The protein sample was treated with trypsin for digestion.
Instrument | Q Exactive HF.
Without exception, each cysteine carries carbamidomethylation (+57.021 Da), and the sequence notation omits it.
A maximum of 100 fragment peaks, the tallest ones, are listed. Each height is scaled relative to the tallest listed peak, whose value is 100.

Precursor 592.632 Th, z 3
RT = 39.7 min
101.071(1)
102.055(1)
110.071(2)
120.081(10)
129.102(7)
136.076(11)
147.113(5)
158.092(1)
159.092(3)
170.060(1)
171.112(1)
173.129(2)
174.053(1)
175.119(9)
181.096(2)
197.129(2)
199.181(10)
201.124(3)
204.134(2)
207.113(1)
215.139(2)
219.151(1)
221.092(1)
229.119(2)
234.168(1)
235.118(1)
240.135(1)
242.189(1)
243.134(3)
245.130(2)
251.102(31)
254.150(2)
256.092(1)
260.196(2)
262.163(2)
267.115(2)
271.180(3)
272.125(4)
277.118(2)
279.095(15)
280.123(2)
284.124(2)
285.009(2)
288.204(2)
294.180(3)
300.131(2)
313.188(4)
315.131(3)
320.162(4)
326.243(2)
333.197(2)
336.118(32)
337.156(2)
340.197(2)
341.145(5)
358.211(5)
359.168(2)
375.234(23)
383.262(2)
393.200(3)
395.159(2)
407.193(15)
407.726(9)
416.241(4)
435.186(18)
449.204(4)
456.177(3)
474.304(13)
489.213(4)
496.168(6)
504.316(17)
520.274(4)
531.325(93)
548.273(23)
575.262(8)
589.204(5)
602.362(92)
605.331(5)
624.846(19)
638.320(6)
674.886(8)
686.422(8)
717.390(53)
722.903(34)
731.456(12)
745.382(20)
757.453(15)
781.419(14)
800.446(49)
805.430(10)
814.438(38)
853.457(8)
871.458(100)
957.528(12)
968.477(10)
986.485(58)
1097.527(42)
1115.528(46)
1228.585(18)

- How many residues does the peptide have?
  It has 17 residues.

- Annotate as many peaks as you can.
  * 175.119 = y1 +R
* 288.204 = y2 +L
* 375.234 = y3 +S
* 474.304 = y4 +V
* 531.325 = y5 +G
* 602.362 = y6 +A
* 717.390 = y7 +D
* 814.438 = y8 +P
* 407.726 = y8++
* 871.458 = y9 +G
* 986.485 = y10 +D
* 1115.528 = y11 +E
* 279.095 = b2 +DY
* 336.118 = b3 +G
* 435.186 = b4 +V
* 548.273 = b5 +L
* 158.092 = y1-NH3
* 271.180 = y2-NH3
* 358.211 = y3-NH3
* 853.457 = y9-H2O
* 968.477 = y10-H2O
* 1097.527 = y11-H2O
* 251.102 = a2
* 407.193 = a4
* 520.274 = a5
* 173.129 = internal-SL-CO
* 201.124 = internal-SL
* 215.139 = internal-IE-CO
* 221.092 = internal-YG
* 243.134 = internal-IE
* 284.124 = internal-PDA
* 320.162 = internal-YGV
* 326.243 = internal-VLI
* 341.145 = internal-GPDA
* 383.262 = internal-GVLI
* 102.055 = immonium E
* 136.076 = immonium Y

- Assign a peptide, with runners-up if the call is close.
  DYGVLIEDGPDAGVSLR (prob. 0.99)

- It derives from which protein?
  Peroxiredoxin (PPAR00522_LOCUS22015, A0A7S0YR55, Polytomella parva), residues 112 to 128.

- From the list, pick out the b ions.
  b2, b3, b4 and b5.

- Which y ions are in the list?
  y1, y2, y3, y4, y5, y6, y7, y8, y9, y10 and y11.

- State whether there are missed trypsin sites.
  Count: 0.